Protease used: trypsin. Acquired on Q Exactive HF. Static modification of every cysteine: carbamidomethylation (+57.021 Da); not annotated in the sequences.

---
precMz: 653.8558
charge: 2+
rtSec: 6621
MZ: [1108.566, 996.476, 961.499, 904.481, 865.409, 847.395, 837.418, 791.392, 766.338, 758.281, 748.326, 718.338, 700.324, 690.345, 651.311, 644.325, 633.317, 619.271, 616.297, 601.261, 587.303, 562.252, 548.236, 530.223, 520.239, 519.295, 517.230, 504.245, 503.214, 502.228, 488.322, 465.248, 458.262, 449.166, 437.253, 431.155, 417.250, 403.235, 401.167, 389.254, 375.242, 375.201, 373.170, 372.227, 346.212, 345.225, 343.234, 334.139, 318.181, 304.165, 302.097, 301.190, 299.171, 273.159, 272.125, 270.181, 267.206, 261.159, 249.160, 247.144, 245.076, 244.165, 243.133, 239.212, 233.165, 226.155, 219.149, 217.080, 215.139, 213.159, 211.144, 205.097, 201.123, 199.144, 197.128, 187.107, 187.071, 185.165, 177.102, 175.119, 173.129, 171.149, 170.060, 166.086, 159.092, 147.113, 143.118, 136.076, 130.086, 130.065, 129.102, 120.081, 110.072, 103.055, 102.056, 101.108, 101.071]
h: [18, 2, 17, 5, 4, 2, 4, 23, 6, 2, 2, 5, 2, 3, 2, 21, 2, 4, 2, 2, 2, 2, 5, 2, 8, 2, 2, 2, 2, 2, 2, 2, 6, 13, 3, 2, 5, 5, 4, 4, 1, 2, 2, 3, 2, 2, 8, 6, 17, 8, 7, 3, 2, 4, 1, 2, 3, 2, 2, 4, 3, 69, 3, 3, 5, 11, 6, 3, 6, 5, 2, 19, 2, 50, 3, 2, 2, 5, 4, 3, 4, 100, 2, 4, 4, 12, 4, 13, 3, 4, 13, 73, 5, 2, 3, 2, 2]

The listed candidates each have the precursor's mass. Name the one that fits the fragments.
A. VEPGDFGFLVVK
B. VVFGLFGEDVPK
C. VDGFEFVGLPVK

Best fit: B
Totals of matched b and y ions: 1 for A, 13 for B and 4 for C.

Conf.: 99%
Peak assignments:
| m/z | ion |
|---|---|
| 101.108 | immonium K |
| 102.056 | immonium E |
| 120.081 | immonium F |
| 129.102 | y1-H2O |
| 130.086 | y1-NH3 |
| 147.113 | y1 |
| 171.149 | a2 |
| 177.102 | int FG-CO |
| 187.071 | int GE |
| 197.128 | int VP |
| 199.144 | b2 |
| 205.097 | int FG |
| 217.080 | int ED-CO |
| 219.149 | int VF-CO |
| 226.155 | y2-H2O |
| 233.165 | int LF-CO |
| 244.165 | y2 |
| 245.076 | int ED |
| 247.144 | int VF |
| 261.159 | int LF |
| 302.097 | int GED |
| 304.165 | int VFG |
| 318.181 | int FGL |
| 334.139 | int FGE |
| 343.234 | y3 |
| 346.212 | b3 |
| 375.201 | int GLFG |
| 375.242 | a4 |
| 401.167 | int GEDV |
| 403.235 | b4 |
| 417.250 | int VFGL |
| 449.166 | int FGED |
| 458.262 | y4 |
| 465.248 | int FGLF |
| 587.303 | y5 |
| 644.325 | y6 |
| 791.392 | y7 |
| 904.481 | y8 |
| 961.499 | y9 |
| 1108.566 | y10 |